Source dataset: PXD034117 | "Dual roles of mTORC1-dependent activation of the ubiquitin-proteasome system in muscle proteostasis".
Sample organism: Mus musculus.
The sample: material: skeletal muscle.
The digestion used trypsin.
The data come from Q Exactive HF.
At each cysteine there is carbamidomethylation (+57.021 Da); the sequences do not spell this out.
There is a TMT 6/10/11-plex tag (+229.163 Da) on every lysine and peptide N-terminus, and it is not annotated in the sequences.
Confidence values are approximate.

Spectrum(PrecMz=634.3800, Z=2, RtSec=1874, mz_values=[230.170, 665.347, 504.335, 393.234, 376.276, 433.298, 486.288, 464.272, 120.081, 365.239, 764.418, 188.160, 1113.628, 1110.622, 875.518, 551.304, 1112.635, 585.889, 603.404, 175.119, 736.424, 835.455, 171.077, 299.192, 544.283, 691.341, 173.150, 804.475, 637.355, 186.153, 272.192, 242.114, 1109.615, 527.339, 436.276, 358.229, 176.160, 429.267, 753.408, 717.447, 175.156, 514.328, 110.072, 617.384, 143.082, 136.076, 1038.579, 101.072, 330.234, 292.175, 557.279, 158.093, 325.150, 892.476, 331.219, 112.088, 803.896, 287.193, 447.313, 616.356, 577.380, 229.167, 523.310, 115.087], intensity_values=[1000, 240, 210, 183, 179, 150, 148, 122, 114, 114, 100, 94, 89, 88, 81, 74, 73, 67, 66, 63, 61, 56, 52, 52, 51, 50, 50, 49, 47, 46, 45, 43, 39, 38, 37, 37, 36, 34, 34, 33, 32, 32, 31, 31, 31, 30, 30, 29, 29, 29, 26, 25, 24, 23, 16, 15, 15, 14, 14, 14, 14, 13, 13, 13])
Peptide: YASNVAGK (confident, 99%)
PTMs: only the fixed ones | Molecular formula: C51[13C]8H96N12[15N]2O16 | Precursor mass error: +9.2 ppm | Explained intensity: 61% | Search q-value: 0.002 | Source protein: Titin (Ttn, A2ASS6) | Residues: 8173-8180 | Organism: Mus musculus | Cleavage: one end was not made by the enzyme
Fragment matches: 376.276: y1; 433.298: y2; 504.335: y3; 603.404: y4; 717.447: y5; 804.475: y6; 875.518: y7; 393.234: b1; 464.272: b2; 551.304: b3; 665.347: b4; 764.418: b5; 835.455: b6; 892.476: b7; 365.239: a1; 436.276: a2; 523.310: a3; 637.355: a4; 736.424: a5; 136.076: imm. Y; 230.170: whole tag